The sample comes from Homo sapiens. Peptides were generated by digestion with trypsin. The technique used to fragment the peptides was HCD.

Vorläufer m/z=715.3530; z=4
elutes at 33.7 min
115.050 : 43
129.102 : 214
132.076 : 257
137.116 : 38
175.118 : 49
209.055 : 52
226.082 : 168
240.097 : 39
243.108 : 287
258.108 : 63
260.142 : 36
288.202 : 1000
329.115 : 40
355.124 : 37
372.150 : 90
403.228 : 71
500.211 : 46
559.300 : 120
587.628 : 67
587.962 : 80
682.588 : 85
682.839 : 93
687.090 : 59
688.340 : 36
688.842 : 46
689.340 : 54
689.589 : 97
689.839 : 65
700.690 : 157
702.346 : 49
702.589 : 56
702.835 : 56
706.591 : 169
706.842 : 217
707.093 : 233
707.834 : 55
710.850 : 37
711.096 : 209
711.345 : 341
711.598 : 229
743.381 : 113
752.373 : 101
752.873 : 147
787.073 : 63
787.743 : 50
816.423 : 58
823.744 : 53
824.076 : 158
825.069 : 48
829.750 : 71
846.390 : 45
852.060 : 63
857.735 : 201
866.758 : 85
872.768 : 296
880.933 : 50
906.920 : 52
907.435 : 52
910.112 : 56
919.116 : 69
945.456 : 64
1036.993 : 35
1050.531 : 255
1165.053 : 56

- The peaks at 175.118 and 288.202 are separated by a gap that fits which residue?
  That is a gap of 113.084, so it matches leucine or isoleucine (L/I) (residue mass 113.084).

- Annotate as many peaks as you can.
  175.118 [y1], 226.082 [b2-NH3], 240.097 [int QE-H2O], 243.108 [b2], 258.108 [int QE], 260.142 [int MK], 288.202 [y2], 355.124 [b3-NH3], 372.150 [b3], 403.228 [y3], 500.211 [b4], 559.300 [y9 2+], 587.628 [y14 3+], 587.962 [y14 3+ iso1], 688.340 [y11 2+], 688.842 [y11 2+ iso1], 689.340 [y11 2+ iso2], 689.839 [y11 2+ iso3], 700.690 [y17 3+], 710.850 [precursor-H2O 4+], 711.096 [precursor-NH3 4+], 711.345 [precursor-NH3 4+ iso1], 711.598 [precursor-NH3 4+ iso2], 743.381 [y18 3+], 752.373 [y12 2+], 752.873 [y12 2+ iso1], 787.073 [y19 3+], 816.423 [y13 2+], 829.750 [y20 3+], 857.735 [b21 3+], 872.768 [y21 3+], 880.933 [y14 2+], 945.456 [y15 2+], 1050.531 [y17 2+]

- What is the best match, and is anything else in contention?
  NQEQMKPLEEKQEEERSKVDDLR
Match probability: 0.99
Could also be: n/a

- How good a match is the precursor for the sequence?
  Compared with the calculated m/z (715.3542), the error amounts to -1.6 ppm.

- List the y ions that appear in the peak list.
  y1, y2, y3, y9, y11, y12, y13, y14, y15, y17, y18, y19, y20 and y21.